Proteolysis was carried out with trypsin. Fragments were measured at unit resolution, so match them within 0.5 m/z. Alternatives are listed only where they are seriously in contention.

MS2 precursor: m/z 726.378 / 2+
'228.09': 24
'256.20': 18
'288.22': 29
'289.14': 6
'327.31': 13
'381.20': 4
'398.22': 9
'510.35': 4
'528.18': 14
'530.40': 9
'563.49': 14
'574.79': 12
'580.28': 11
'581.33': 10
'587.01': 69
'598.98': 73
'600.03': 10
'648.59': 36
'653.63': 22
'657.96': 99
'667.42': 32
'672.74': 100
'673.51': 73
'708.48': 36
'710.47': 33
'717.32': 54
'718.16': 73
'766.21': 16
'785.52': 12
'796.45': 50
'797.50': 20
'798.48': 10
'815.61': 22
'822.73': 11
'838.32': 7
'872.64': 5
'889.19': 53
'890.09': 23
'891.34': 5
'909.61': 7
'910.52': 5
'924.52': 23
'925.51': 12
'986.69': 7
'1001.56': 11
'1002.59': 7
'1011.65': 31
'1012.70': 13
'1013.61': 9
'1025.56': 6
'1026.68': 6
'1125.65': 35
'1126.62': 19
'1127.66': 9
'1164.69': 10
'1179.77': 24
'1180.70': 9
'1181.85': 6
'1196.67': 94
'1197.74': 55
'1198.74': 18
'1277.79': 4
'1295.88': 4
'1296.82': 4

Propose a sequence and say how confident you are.
[Carbamidomethyl]-VVANSKESYELR
Posterior probability: 85%

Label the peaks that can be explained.
288.22 [y2] | 580.28 [y4] | 667.42 [y5] | 796.45 [y6] | 924.52 [y7] | 1011.65 [y8] | 1125.65 [y9] | 563.49 [y9²⁺] | 1196.67 [y10] | 598.98 [y10²⁺] | 1295.88 [y11] | 648.59 [y11²⁺] | 256.20 [b2] | 327.31 [b3] | 785.52 [b7] | 872.64 [b8] | 1164.69 [b10] | 510.35 [b5-H2O] | 228.09 [a2] | 717.32 [precursor-H2O²⁺] | 797.50 [y6 iso1] | 925.51 [y7 iso1] | 1012.70 [y8 iso1] | 1126.62 [y9 iso1] | 1197.74 [y10 iso1] | 1296.82 [y11 iso1]